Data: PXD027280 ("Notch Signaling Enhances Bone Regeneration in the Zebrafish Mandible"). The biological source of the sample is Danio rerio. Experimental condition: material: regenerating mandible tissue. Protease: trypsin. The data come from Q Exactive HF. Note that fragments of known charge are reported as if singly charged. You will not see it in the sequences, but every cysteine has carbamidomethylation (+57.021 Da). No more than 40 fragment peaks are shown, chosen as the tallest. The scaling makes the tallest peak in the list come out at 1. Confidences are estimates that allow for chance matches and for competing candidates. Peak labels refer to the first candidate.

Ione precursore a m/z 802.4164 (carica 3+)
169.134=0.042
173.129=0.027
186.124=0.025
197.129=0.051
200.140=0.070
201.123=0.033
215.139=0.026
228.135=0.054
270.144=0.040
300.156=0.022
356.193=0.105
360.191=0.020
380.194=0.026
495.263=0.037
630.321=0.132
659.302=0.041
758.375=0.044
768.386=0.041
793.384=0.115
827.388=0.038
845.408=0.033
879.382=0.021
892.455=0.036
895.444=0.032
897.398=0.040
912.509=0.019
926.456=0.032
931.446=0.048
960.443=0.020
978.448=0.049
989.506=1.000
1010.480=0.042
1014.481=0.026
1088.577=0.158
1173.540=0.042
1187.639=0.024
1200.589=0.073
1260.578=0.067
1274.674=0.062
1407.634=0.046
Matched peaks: 630.32 [y6], 793.38 [y7 +Y], 892.46 [y8 +V], 989.51 [y9 +P], 1088.58 [y10 +V], 1187.64 [y11 +V], 1274.67 [y12 +S], 228.14 [b2 +NL], 356.19 [b3 +Q], 768.39 [b7], 931.45 [b8 +Y], 1014.48 [b9-H2O], 1200.59 [b11-H2O], 200.14 [a2], 169.13 [int(VP-CO)], 173.13 [int(TV-CO)], 197.13 [int(VP)], 201.12 [int(TV)], 270.14 [int(PAT)], 360.19 [int(PVY)]
Best hit: NLQPDTVYTVSVVPVYPATEGR
Confidence: very high
Chemical formula: C108H169N27O35
Mass error: -0.0 ppm
Matched intensity: 75%
Cleavages seen: 11 of 21
Protein: Collagen alpha-1(XII) chain (col12a1b, A0A8M6YUY1)
Position in protein: 1998-2019
Taxon: Danio rerio
Measured neutral mass: 2404.227 Da
Order taken from the database: N1-L2, P4-V7, T9-V10, P17-R22